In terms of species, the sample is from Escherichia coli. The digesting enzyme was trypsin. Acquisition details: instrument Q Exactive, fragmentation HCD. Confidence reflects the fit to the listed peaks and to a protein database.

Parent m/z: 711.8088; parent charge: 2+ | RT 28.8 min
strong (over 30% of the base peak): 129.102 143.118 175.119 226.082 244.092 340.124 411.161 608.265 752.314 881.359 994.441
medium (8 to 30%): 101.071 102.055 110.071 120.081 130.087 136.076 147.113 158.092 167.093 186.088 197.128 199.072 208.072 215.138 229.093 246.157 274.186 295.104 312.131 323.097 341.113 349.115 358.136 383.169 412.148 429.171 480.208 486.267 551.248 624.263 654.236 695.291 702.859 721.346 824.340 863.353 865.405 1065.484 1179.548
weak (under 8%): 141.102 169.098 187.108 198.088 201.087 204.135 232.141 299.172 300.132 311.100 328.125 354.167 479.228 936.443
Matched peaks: a1 (102.055), y1-NH3 (158.092), y1 (175.119), int. NA (186.088), b2-H2O (226.082), int. NN (229.093), b2 (244.092), y2 (246.157), int. NAL (299.172), int. NNA (300.132), b3-H2O (340.124), b3-NH3 (341.113), b3 (358.136), b4-H2O (411.161), b4-NH3 (412.148), b4 (429.171), y3 (654.236), y5 (824.340), y6 (881.359), y7 (994.441), y8 (1065.484), y9 (1179.548)
Match: ENNALGAVC(+305.07)AR [90%]
Modified residues: glutathionylation on C9 | Formula: C54H91N19O22S2 | Calculated mass: 1421.6027 Da | Precursor error: +0.2 ppm | Intensity explained: 48% | Cleavages seen: 8 of 10 | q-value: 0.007 | Protein match: NAD-dependent dihydropyrimidine dehydrogenase subunit PreT (preT, Q8X645) | Location: 65-75 | Protein's organism: Escherichia coli | Precursor neutral mass: 1421.603 Da | Residues whose order the peaks leave open: E1-N2, A7-V8